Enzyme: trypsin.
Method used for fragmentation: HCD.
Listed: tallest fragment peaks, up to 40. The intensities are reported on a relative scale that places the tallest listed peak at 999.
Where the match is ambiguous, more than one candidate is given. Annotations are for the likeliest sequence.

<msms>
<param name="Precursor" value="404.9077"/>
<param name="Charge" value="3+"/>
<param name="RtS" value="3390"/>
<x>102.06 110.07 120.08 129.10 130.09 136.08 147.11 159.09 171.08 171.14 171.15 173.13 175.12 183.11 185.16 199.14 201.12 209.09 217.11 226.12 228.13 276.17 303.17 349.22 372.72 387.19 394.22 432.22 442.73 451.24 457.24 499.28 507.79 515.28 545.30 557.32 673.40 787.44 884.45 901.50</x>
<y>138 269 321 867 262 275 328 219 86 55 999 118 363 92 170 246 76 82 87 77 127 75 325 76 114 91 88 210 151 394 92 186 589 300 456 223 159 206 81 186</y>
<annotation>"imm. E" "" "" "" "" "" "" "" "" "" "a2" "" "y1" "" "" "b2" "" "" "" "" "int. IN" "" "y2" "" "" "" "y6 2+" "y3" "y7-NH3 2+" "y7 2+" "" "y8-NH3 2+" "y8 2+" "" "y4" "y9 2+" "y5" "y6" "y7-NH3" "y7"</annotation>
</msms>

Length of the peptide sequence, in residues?
It contains 10 residues.

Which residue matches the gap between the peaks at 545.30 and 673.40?
Spacing 128.10 -> lysine (K), residue mass 128.09.

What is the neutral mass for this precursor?
M = (m/z − 1.00728) × 3 = 1211.701 Da.

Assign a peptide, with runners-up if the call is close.
1. VVINNKLEQR [99%]

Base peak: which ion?
The signal at m/z 171.15 corresponds to a2, namely the first 2 residues (VV), charge 1+, minus CO.

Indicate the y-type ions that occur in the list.
y1, y2, y3, y4, y5, y6, y7, y8 and y9.

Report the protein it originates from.
ATP-dependent RNA helicase DHX29 (DHX29, Q7Z478), residues 88 to 97.